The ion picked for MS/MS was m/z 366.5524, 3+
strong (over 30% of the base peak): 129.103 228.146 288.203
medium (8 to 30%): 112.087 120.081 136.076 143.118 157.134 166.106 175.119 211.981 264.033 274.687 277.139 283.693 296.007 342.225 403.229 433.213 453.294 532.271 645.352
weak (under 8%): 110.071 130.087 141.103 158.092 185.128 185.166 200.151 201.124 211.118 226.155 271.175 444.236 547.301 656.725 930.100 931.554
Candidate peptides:
- RAPKLEDLR (99%)
Modified residues: none
Precursor error: +0.1 ppm
Explained intensity: 56%
Bonds covered: 6 of 8
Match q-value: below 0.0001
Precursor neutral mass: 1096.635 Da
Ion assignments:
- R-NH3 immonium, 112.087
- y1-NH3+, 158.092
- y1+, 175.119
- a2+, 200.151
- b2-NH3+, 211.118
- PK internal, 226.155
- b2+, 228.146
- y2-NH3+, 271.175
- b5-H2O++, 274.687
- b5++, 283.693
- y2+, 288.203
- y3+, 403.229
- b4+, 453.294
- y4+, 532.271
- y5+, 645.352

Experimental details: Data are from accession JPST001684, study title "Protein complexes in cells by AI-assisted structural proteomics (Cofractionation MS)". The sample was obtained from Bacillus subtilis subsp. subtilis str. 168. Conditions of this sample: strain: 168. Digest: trypsin. Note that the instrument was Q Exactive.